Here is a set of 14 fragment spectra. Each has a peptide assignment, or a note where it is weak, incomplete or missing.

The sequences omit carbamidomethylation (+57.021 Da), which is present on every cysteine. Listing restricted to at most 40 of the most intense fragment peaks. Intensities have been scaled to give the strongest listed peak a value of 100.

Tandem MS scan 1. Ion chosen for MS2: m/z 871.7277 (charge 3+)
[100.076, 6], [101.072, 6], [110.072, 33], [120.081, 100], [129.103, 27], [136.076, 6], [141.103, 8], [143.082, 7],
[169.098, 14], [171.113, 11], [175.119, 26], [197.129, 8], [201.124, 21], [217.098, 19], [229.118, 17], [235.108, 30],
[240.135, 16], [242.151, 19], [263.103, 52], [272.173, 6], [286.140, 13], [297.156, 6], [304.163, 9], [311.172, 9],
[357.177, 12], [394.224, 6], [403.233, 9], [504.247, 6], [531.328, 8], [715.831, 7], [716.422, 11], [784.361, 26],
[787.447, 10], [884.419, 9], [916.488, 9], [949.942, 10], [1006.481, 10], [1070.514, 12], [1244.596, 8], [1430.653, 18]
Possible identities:
- FDLGALMSLHGESGS[+79.9663]DEAGQKVER (confidence 0.55)
- FDLGALMSLHGES[+79.9663]GSDEAGQKVER (confidence 0.45)
Explained peaks for the leading candidate:
* 101.072 = imm(Q)
* 110.072 = imm(H)
* 120.081 = imm(F)
* 171.113 = internal LG
* 175.119 = y1
* 201.124 = internal SL
* 229.118 = internal DL
* 235.108 = a2
* 242.151 = internal LGA
* 263.103 = b2
* 286.140 = internal DLG
* 304.163 = y2
* 357.177 = internal DLGA
* 394.224 = y7++
* 403.233 = y3
* 504.247 = b5
* 531.328 = y4
* 715.831 = y14-H3PO4++
* 784.361 = y15-H3PO4++
* 787.447 = y7
* 884.419 = y17-H3PO4++
* 916.488 = y8
* 949.942 = y18-H3PO4++
* 1006.481 = y19-H3PO4++
* 1070.514 = y21-H3PO4++
* 1244.596 = y12-H3PO4
* 1430.653 = y14-H3PO4

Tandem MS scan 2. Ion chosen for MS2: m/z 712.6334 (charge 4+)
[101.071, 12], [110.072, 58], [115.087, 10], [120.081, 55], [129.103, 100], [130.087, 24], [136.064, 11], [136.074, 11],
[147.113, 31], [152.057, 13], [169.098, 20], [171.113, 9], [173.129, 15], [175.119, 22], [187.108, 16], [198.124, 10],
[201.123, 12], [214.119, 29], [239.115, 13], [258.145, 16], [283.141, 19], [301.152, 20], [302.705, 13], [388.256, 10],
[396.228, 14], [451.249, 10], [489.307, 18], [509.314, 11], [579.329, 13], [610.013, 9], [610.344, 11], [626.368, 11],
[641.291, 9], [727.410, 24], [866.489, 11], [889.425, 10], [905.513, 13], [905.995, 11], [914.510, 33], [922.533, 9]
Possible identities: no confident match

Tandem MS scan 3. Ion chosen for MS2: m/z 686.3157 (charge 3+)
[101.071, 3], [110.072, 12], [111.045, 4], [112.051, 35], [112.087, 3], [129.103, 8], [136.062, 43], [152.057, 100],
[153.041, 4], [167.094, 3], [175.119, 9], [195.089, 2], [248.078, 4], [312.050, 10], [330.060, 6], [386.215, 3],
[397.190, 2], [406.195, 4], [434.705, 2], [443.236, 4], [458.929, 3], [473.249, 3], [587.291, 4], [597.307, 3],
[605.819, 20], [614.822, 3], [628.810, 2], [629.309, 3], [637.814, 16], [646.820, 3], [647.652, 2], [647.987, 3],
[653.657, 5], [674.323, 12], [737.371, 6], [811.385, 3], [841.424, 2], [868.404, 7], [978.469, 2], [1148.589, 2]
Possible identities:
- ASQRPQS[+79.9663]PSGIGHSNSPNR (confidence 0.85)
- ASQRPQSPS[+79.9663]GIGHSNSPNR (confidence 0.10)
Explained peaks for the leading candidate:
* 101.071 = imm(Q)
* 110.072 = imm(H)
* 112.087 = imm(R-NH3)
* 175.119 = y1
* 386.215 = y3
* 397.190 = y7-H2O++
* 406.195 = y7++
* 434.705 = y8++
* 443.236 = b4
* 473.249 = y4
* 587.291 = y5
* 653.657 = precursor-H3PO4+++
* 674.323 = y6
* 737.371 = b7-H3PO4
* 811.385 = y7
* 868.404 = y8
* 978.469 = b10-H3PO4
* 1148.589 = b12-H3PO4

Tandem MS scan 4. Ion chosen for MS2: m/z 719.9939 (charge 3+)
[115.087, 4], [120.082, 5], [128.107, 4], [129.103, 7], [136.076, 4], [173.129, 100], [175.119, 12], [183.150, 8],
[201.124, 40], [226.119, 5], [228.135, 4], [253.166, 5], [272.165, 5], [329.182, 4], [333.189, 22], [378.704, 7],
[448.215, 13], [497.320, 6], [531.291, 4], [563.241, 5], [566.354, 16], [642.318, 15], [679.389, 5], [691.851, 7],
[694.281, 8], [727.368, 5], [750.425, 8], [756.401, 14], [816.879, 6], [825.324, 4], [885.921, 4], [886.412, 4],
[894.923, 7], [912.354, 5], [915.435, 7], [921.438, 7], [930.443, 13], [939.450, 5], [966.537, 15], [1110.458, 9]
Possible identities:
- SLAGVLRPSS[+79.9663]PTSMMDDSAR (confidence 0.80)
- SLAGVLRPS[+79.9663]SPTSMMDDSAR (confidence 0.15)
Explained peaks for the leading candidate:
* 173.129 = a2
* 175.119 = y1
* 201.124 = b2
* 228.135 = internal AGV
* 329.182 = b4
* 333.189 = y3
* 448.215 = y4
* 563.241 = y5
* 694.281 = y6
* 816.879 = y15-H3PO4++
* 825.324 = y7
* 894.923 = y17-H3PO4++
* 912.354 = y8
* 930.443 = y18-H3PO4++
* 1110.458 = y10

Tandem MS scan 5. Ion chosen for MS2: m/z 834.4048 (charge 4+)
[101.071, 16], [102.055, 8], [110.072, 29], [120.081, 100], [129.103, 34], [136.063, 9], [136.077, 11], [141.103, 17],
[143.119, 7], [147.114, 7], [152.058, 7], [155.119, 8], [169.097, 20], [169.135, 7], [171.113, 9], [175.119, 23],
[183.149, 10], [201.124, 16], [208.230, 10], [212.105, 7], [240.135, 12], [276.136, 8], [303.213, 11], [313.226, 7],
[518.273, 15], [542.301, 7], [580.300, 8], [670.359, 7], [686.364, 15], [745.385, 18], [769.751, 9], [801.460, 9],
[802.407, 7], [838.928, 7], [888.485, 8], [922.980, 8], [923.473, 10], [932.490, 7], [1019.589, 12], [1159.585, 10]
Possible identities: no reliable match

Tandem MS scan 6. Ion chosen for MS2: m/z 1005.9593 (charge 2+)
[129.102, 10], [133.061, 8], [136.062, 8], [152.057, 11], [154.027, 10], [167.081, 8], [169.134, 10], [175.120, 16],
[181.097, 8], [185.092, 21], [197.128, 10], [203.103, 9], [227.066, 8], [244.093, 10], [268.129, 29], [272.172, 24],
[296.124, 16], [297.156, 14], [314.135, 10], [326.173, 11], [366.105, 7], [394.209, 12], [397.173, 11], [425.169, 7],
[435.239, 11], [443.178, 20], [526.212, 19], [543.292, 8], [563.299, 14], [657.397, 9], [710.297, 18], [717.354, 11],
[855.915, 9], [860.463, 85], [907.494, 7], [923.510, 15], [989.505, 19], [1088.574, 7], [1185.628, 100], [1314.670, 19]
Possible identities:
- TTT[+79.9663]PSEEPVEPTVQYPR (confidence 0.90)
- TTTPS[+79.9663]EEPVEPTVQYPR (confidence 0.05)
Explained peaks for the leading candidate:
* 169.134 = internal PV-CO
* 175.120 = y1
* 185.092 = b2-H2O
* 197.128 = internal PV
* 203.103 = b2
* 272.172 = y2
* 296.124 = internal PSE-H2O
* 314.135 = internal PSE
* 326.173 = internal EPV
* 366.105 = b3-H2O
* 435.239 = y3
* 443.178 = internal PSEE
* 563.299 = y4
* 855.915 = y15-H3PO4++
* 860.463 = y7
* 989.505 = y8
* 1088.574 = y9
* 1185.628 = y10
* 1314.670 = y11

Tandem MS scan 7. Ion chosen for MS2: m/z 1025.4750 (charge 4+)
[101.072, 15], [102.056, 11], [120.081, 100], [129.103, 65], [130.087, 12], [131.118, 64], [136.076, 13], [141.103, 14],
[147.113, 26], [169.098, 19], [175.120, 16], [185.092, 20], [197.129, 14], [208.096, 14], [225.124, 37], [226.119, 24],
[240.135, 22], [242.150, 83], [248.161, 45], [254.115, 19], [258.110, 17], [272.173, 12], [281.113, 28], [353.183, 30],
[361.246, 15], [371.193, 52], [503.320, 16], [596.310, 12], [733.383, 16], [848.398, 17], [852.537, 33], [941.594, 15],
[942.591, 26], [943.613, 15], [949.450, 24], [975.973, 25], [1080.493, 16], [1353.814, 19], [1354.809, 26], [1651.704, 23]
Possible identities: no confident match

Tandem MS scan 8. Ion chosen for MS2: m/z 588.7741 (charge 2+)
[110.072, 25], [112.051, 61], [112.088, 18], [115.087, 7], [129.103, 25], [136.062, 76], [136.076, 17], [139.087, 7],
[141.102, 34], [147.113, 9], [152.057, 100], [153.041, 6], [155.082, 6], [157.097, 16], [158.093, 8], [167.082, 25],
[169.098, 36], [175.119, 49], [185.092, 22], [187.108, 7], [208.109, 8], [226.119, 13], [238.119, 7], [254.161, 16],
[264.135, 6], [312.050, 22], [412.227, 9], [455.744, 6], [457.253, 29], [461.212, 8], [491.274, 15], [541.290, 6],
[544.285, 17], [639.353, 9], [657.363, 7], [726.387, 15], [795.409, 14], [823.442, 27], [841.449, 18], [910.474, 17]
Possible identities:
- APSPS[+79.9663]LSPNAR (confidence 0.95)
Explained peaks:
* 112.088 = imm(R-NH3)
* 141.102 = a2
* 158.093 = y1-NH3
* 169.098 = b2
* 175.119 = y1
* 238.119 = b3-H2O
* 264.135 = y5-NH3++
* 412.227 = y8-H3PO4++
* 455.744 = y9-H3PO4++
* 457.253 = y4
* 461.212 = y8++
* 544.285 = y5
* 639.353 = y6-H2O
* 657.363 = y6
* 726.387 = y7-H3PO4
* 823.442 = y8-H3PO4
* 910.474 = y9-H3PO4

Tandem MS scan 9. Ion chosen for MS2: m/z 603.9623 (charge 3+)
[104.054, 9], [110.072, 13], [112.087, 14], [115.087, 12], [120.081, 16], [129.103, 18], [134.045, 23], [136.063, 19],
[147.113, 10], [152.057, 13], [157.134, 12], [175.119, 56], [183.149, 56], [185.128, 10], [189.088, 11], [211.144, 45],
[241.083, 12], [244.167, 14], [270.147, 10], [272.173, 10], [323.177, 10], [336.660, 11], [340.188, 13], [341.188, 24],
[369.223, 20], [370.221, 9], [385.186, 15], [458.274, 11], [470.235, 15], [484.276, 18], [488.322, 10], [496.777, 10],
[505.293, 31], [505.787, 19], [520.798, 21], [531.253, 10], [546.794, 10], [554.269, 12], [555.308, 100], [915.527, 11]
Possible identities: not identified

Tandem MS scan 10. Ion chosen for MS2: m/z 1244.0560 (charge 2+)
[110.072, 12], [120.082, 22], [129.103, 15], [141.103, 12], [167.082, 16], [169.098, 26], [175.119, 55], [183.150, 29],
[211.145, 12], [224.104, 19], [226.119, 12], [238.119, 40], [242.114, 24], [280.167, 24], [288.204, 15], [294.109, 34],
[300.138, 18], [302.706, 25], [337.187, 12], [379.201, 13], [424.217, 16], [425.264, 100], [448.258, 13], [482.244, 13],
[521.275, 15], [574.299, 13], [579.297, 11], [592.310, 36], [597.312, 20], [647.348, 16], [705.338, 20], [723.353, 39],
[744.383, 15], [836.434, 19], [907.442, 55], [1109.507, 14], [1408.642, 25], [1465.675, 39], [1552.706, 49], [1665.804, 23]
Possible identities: not identified

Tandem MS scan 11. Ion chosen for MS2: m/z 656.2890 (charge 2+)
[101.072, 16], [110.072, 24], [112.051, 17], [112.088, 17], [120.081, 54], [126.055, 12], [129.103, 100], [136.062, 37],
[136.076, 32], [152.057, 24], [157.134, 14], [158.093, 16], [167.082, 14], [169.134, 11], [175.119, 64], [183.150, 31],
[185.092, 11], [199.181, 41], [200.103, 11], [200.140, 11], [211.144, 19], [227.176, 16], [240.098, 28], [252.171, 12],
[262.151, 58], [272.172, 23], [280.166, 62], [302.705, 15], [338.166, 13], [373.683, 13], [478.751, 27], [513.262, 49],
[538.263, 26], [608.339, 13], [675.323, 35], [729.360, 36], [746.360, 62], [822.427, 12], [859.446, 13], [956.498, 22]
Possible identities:
- TSS[+79.9663]PLAHFESR (confidence 0.85)
- TS[+79.9663]SPLAHFESR (confidence 0.10)
- T[+79.9663]SSPLAHFESR (confidence 0.05)
Explained peaks for the leading candidate:
* 110.072 = imm(H)
* 112.088 = imm(R-NH3)
* 120.081 = imm(F)
* 158.093 = y1-NH3
* 175.119 = y1
* 183.150 = internal PL-CO
* 211.144 = internal PL
* 262.151 = y2
* 338.166 = y5++
* 373.683 = y6++
* 478.751 = y8++
* 513.262 = y9-H3PO4++
* 538.263 = y4
* 675.323 = y5
* 746.360 = y6
* 859.446 = y7
* 956.498 = y8

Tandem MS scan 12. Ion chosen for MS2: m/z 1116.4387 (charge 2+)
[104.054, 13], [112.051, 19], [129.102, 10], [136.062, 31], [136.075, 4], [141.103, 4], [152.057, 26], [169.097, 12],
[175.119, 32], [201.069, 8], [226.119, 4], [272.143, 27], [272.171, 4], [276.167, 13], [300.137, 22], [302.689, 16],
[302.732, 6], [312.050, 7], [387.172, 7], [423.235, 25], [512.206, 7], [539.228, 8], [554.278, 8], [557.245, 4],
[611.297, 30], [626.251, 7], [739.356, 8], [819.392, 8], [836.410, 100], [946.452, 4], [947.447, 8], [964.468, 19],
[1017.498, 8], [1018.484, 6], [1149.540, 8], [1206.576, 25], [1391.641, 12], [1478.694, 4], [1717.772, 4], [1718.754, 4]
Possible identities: unidentified

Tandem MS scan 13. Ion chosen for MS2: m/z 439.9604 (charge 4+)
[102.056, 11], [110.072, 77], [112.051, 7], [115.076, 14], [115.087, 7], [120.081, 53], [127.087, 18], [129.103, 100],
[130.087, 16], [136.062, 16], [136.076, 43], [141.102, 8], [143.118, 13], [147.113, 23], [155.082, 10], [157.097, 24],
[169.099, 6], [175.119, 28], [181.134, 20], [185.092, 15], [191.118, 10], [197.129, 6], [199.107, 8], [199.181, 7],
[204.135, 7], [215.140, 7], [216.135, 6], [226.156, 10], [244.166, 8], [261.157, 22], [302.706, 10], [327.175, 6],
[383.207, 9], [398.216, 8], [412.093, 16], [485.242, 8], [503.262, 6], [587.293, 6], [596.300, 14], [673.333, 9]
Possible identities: unknown

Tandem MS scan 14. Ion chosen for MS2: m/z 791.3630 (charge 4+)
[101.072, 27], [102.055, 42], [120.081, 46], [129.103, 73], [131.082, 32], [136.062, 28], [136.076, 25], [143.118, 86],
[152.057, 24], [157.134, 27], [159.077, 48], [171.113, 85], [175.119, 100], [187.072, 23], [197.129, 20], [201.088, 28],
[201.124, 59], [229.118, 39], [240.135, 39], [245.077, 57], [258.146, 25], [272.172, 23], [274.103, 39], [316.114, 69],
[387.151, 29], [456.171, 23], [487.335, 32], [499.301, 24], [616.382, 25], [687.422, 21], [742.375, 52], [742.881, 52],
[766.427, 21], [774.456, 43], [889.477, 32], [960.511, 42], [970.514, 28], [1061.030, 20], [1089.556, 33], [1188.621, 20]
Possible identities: unknown

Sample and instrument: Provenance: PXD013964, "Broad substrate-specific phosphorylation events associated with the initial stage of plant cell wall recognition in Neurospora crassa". The biological material was derived from Neurospora crassa. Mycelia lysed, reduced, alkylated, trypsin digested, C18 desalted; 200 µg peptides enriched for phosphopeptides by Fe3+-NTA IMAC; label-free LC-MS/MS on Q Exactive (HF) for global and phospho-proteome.